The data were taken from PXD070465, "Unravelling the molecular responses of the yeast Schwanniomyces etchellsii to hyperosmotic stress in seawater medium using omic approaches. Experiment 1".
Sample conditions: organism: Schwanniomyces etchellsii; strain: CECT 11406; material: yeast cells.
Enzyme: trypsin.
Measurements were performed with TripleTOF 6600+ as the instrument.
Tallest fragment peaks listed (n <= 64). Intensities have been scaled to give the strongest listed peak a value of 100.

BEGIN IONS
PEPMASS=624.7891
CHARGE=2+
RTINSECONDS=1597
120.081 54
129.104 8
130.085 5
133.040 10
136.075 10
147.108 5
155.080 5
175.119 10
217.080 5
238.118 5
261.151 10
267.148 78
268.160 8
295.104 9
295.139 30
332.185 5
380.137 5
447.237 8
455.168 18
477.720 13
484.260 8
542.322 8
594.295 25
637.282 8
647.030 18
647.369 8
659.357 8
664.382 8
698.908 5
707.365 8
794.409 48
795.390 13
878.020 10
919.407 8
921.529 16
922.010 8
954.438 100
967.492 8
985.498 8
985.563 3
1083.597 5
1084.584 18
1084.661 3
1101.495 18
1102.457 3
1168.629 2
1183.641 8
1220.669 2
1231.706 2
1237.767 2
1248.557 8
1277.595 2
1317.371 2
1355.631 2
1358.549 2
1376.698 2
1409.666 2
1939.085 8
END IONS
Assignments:
  261.151 y2 +NK
  332.185 y3 +A
  594.295 y5 +FD
  707.365 y6 +L
  794.409 y7 +S
  954.438 y8 +C[Carbamidomethyl]
  477.720 y8 2+
  1101.495 y9 +F
  295.139 b2 +FF
  455.168 b3 +C[Carbamidomethyl]
  1102.457 b9
  130.085 y1-NH3
  637.282 b5-H2O
  267.148 a2
  1248.557 parent
  120.081 imm F
Ranked matches:
  FFC[Carbamidomethyl]SLFDANK (very strong)
Modifications: carbamidomethylation on C3
Formula: C58H81N13O16S
Theoretical neutral mass: 1247.5645 Da
Mass error: -0.7 ppm
Explained intensity: 60%
Bond coverage: 8 of 9
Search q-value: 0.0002
Observed mass: 1247.564 Da